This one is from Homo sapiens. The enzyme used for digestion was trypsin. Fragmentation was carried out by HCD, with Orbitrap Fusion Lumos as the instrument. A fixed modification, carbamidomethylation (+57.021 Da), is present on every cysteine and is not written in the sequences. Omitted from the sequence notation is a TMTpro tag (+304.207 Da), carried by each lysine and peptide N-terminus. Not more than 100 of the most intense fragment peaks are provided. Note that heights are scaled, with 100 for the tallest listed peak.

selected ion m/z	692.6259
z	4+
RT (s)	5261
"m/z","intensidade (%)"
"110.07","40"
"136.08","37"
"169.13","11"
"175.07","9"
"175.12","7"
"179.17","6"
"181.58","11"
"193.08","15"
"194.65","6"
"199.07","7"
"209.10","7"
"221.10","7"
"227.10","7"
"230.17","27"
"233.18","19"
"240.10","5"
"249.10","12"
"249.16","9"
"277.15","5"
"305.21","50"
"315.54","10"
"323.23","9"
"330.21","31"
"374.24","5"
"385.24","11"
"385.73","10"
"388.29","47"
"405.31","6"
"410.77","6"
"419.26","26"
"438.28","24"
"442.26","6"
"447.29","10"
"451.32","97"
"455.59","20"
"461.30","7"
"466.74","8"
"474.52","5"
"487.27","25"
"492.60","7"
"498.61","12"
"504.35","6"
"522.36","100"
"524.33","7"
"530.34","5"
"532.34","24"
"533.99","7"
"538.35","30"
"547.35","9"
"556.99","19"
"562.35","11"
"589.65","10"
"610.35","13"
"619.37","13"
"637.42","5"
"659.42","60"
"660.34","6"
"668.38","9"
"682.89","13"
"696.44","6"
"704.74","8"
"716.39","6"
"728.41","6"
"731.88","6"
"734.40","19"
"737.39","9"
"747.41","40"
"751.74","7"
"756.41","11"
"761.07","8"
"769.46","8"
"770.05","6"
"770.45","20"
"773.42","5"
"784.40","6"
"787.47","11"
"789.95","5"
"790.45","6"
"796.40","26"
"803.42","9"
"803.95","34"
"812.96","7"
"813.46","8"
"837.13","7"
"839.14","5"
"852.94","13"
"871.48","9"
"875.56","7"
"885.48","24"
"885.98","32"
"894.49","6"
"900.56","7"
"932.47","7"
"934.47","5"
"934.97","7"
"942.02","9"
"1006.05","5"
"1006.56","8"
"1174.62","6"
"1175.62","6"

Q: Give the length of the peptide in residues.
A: The peptide has 15 residues.

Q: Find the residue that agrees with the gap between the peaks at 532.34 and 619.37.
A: Gap of 87.03 observed, consistent with residue mass 87.03 for serine (S).

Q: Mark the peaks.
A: y1 +K 451.32 | y2 +A 522.36 | y3 +H 659.42 | y3^2+ 330.21 | y4 +Q 787.47 | y5 +I 900.56 | b1 +N 419.26 | b2 +L 532.34 | b3 +S 619.37 | b4 +D 734.40 | b7^2+ +S[Phospho]EK 731.88 | b8^2+ +E 796.40 | b9^2+ +L 852.94 | b10^2+ +Y 934.47 | y4-18 769.46 | y4-17 770.45 | y4-17^2+ 385.73 | b4-18 716.39 | b5-98 803.42 | b6-98 932.47 | b7-98^2+ 682.89 | b8-98^2+ 747.41 | b9-98^2+ 803.95 | b10-98^2+ 885.48 | b11-98^2+ 942.02 | b12-98^2+ 1006.05 | a2 504.35 | internal HA 209.10 | internal LY-28 249.16 | internal LY 277.15 | internal EK 562.35 | Imm-H 110.07 | Imm-Y 136.08 | tag ion 305.21 | b10-98^2+ isotope 885.98 | b10^2+ isotope 934.97 | b12-98^2+ isotope 1006.56

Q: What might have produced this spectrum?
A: NLSDS[Phospho]EKELYIQHAK
Estimated probability: 0.99

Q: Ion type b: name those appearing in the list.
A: b1, b2, b3, b4, b7, b8, b9 and b10.

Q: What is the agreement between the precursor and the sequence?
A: The error is -1.1 ppm, given a calculated m/z of 692.6267.

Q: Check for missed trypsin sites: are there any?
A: 1 found, after K7.

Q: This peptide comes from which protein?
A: Transcription factor A, mitochondrial (TFAM, Q00059), residues 191 to 205.